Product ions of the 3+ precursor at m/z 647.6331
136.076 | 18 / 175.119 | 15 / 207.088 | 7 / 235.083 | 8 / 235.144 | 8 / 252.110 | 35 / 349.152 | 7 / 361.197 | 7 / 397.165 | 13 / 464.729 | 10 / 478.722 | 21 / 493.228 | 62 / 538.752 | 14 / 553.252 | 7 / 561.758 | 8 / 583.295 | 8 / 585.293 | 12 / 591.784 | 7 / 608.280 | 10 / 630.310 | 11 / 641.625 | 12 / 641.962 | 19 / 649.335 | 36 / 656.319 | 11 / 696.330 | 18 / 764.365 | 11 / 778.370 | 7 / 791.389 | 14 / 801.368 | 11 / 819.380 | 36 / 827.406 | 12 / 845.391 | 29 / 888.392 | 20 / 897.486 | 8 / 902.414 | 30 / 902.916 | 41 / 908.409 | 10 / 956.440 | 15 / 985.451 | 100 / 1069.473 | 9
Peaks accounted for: 985.451 y8; 493.228 y8++; 902.916 y15++ isotope; 819.380 b7; 252.110 b2; 902.414 y15++; 845.391 y14++; 478.722 b8++; 888.392 y7; 641.962 parent-NH3+++; 136.076 imm(Y); 175.119 y1; 956.440 b8; 791.389 a7; 397.165 b3-H2O; 641.625 parent-H2O+++; 585.293 y4; 656.319 b6; 801.368 y6; 561.758 y9++; 235.083 b2-NH3; 349.152 internal NYA; 361.197 y2
Likeliest peptide: HNYAIGYHPSSESHWR
Assignment confidence: 99%
PTMs: none
Theoretical neutral mass: 1939.8714 Da
Mass error: +3.1 ppm
Intensity explained: 74%
Bonds covered: 10 of 15
Protein match: Pat-12 (WBGene00107396, A0A2A6C955)
Neutral mass: 1939.877 Da
Residues the ladder does not order: Y3-G6, S11-E12, S13-H14

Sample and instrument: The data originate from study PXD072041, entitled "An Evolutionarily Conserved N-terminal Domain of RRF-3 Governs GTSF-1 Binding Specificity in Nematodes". Organisms in this study: Caenorhabditis briggsae and Pristionchus pacificus. Gravid adult lysate immunoprecipitation; short SDS-PAGE run, in-gel trypsin digestion, StageTip desalting; nano-LC C18 94 min gradient on Q Exactive Plus, top 10 data-dependent acquisition, label-free quantification with MaxQuant. The sample: material: whole animals (gravid adults); genotype: wild type; treatment: IgG control (rabbit IgG); time: adult; extract: immunoprecipitation. For digestion, trypsin was used. MS2 spectra: HCD, acquired on Q Exactive Plus.